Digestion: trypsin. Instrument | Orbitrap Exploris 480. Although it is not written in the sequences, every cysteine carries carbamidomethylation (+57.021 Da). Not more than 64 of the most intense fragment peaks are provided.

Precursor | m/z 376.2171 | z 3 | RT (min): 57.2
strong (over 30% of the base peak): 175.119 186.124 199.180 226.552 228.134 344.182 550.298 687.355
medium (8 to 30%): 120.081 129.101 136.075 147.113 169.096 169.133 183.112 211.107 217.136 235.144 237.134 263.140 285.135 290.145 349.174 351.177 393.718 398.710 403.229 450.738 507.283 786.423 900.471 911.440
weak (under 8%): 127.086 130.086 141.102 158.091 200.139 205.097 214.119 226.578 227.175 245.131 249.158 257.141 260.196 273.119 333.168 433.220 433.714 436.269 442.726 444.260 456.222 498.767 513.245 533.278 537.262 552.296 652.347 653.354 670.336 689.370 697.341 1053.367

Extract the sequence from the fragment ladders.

The precursor is at m/z 376.2171, its charge is 3+, and its neutral mass is 1125.629 Da.

y series, reading in from the C-terminus, initial value water plus a proton (19.018):
y1 175.119: +156.101 = R
y2 290.145: +115.026 = D
y3 403.229: +113.084 = L/I
y4 550.298: +147.069 = F
y5 687.355: +137.057 = H
y6 786.423: +99.068 = V
y7 900.471: +114.048 = N
Difference between MH+ and the last y ion: 226.17 = maybe L/I + L/I

Result: {226.17}NVHFLDR, incomplete where a mass is shown. L stands for leucine or isoleucine, which have the same mass.

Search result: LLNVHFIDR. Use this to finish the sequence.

Gap 226.17 -> LL (226.168)
Calculated mass 1125.629 Da; observed 1125.629 Da.

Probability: 99%
Ions assigned:
* 120.081 = Imm-F
* 158.091 = y1-NH3
* 175.119 = y1
* 186.124 = int. NV-CO
* 199.180 = a2
* 200.139 = int. LN-CO
* 214.119 = int. NV
* 227.175 = b2
* 228.134 = int. LN
* 237.134 = int. VH
* 257.141 = int. HF-CO
* 273.119 = y2-NH3
* 285.135 = int. HF
* 290.145 = y2
* 344.182 = y5++
* 351.177 = int. NVH
* 393.718 = y6++
* 403.229 = y3
* 450.738 = y7++
* 498.767 = y8-NH3++
* 507.283 = y8++
* 513.245 = int. HFID
* 550.298 = y4
* 670.336 = y5-NH3
* 687.355 = y5
* 786.423 = y6
* 900.471 = y7